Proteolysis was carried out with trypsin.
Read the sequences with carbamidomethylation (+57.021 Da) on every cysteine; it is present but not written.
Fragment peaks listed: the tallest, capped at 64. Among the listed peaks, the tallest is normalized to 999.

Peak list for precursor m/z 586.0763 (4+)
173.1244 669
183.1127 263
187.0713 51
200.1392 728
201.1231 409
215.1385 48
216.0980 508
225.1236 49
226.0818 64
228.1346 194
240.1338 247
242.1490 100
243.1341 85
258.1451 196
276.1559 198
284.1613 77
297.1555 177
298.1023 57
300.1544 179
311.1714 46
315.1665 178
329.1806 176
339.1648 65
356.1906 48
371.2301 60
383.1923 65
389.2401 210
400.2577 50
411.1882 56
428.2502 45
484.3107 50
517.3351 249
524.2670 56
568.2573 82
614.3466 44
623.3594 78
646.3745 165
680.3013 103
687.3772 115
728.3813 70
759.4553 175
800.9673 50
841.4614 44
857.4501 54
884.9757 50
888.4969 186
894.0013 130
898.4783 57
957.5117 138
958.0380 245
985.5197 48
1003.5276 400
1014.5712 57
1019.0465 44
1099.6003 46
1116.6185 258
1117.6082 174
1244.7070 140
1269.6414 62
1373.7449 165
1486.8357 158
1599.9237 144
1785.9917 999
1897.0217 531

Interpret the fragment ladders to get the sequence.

The precursor m/z of 586.0763 at charge 4+ translates to a neutral mass of 2340.276 Da.

y-ion ladder, read starting at the C-terminus, from H2O plus a proton (19.018):
y2 276.1559: +257.1381 = possibly E + K, or R + T
y3 389.2401: +113.0842 = L/I
y4 517.3351: +128.0950 = K
y5 646.3745: +129.0394 = E
y6 759.4553: +113.0808 = L/I
y7 888.4969: +129.0416 = E
y8 1003.5276: +115.0307 = D
y9 1116.6185: +113.0909 = L/I
y10 1244.7070: +128.0885 = K
y11 1373.7449: +129.0379 = E
y12 1486.8357: +113.0908 = L/I
y13 1599.9237: +113.0880 = L/I
y ion 1785.9917: +186.0680 = possibly W, or A + D, or E + G
Step from the final y ion to the whole peptide (MH+): 555.29 = residues not identified by this step

From a start of one proton (1.007), the b ions read from the N-terminal end:
b2 201.1231: +200.1158 = possibly L/I + S, or T + V
b3 315.1665: +114.0434 = N
b4 428.2502: +113.0837 = L/I

The complement of y 1785.9917 lies 128.05 from b 428.2502: Q

Reading, N- to C-terminus: [200.1158 Da]NLQ[186.0680 Da]LLEKLDELEKL[257.1381 Da] (unresolved stretches are given as masses). I and L are not distinguished.

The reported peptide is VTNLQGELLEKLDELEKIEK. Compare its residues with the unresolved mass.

200.1158 = VT (calculated 200.116)
186.0680 = GE (calculated 186.064)
257.1381 = EK (calculated 257.138)
The peptide's calculated mass is 2340.279 Da.

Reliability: 99%
Peak assignments: 183.1127: b2-H2O | 187.0713: internal-GE | 200.1392: internal-NL-CO | 201.1231: b2 | 215.1385: internal-EL-CO | 216.0980: internal-TN | 225.1236: internal-EL-H2O | 228.1346: internal-NL | 242.1490: internal-LQ | 243.1341: internal-EL | 258.1451: y2-H2O | 276.1559: y2 | 297.1555: b3-H2O | 300.1544: internal-GEL | 311.1714: internal-TNL-H2O | 315.1665: b3 | 329.1806: internal-TNL | 356.1906: internal-NLQ | 371.2301: y3-H2O | 389.2401: y3 | 400.2577: a4 | 428.2502: b4 | 484.3107: internal-LLEK | 517.3351: y4 | 614.3466: y10-NH3++ | 646.3745: y5 | 687.3772: y11++ | 759.4553: y6 | 884.9757: y15-NH3++ | 888.4969: y7 | 957.5117: y16++ | 985.5197: y8-H2O | 1003.5276: y8 | 1099.6003: y9-NH3 | 1116.6185: y9 | 1244.7070: y10 | 1373.7449: y11 | 1486.8357: y12 | 1599.9237: y13 | 1785.9917: y15 | 1897.0217: y16-NH3